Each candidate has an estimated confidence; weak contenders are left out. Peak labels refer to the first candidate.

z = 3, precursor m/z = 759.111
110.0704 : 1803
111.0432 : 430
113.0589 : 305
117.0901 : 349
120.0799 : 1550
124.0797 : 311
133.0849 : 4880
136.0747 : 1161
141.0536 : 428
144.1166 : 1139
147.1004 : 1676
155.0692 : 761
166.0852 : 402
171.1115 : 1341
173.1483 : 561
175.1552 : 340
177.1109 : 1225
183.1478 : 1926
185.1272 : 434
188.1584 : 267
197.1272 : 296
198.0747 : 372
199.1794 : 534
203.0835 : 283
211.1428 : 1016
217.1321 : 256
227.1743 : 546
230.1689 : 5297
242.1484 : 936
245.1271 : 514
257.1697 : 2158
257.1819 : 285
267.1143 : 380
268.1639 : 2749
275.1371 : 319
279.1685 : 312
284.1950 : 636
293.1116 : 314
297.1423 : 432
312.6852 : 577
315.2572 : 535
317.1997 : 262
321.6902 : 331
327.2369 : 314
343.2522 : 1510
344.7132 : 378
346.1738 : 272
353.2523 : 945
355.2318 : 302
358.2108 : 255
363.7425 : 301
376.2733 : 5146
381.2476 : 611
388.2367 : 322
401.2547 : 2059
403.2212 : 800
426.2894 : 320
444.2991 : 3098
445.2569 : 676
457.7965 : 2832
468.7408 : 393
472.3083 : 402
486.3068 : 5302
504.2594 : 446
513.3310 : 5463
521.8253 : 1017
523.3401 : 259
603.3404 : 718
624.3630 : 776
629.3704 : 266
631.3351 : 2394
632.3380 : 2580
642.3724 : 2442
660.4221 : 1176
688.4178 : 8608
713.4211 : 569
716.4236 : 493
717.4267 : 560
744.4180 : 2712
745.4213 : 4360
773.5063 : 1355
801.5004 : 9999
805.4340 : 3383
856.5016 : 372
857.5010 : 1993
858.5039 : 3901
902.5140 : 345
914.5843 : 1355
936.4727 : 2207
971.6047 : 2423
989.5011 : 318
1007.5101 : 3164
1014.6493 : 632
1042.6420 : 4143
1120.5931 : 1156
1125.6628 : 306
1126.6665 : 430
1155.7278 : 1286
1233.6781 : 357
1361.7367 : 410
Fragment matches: y1 = 376.2733; y2 = 513.3310; y2++ = 257.1697; y3 = 642.3724; y3++ = 321.6902; y4 = 805.4340; y4++ = 403.2212; y5 = 936.4727; y5++ = 468.7408; y6 = 1007.5101; y6++ = 504.2594; y7 = 1120.5931; y8 = 1233.6781; y10 = 1361.7367; b1 = 343.2522; b2 = 444.2991; b4 = 688.4178; b5 = 801.5004; b6 = 914.5843; b7 = 971.6047; b8 = 1042.6420; b9 = 1155.7278; y3-H2O = 624.3630; y3-H2O++ = 312.6852; y6-H2O = 989.5011; b2-H2O = 426.2894; b3-H2O = 523.3401; a1 = 315.2572; a4 = 660.4221; a5 = 773.5063; a8 = 1014.6493; internal LG = 171.1115; internal AL = 185.1272; internal IL-CO = 199.1794; internal AM = 203.0835; internal PF-CO = 217.1321; internal IL = 227.1743; internal LGA = 242.1484; internal PF = 245.1271; internal ILG = 284.1950; internal YE = 293.1116; internal TPF = 346.1738; internal ILGA = 355.2318; internal PFI = 358.2108; imm H = 110.0704; imm F = 120.0799; imm Y = 136.0747; whole tag = 230.1689
Suggested sequence: (tmt)-LTPFILGALIAMYEHK(tmt) [99%]
PTMs: a TMT 6/10/11-plex tag on the N-terminus and a TMT 6/10/11-plex tag on K16 | Elemental formula: C103[13C]8H177N21[15N]2O25S | Calculated mass: 2274.3216 Da | Intensity explained: 59% | Cleavages seen: 14 of 15 | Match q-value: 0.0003 | Measured neutral mass: 2274.311 Da

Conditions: For digestion, trypsin was used. Note that fragmentation was by HCD.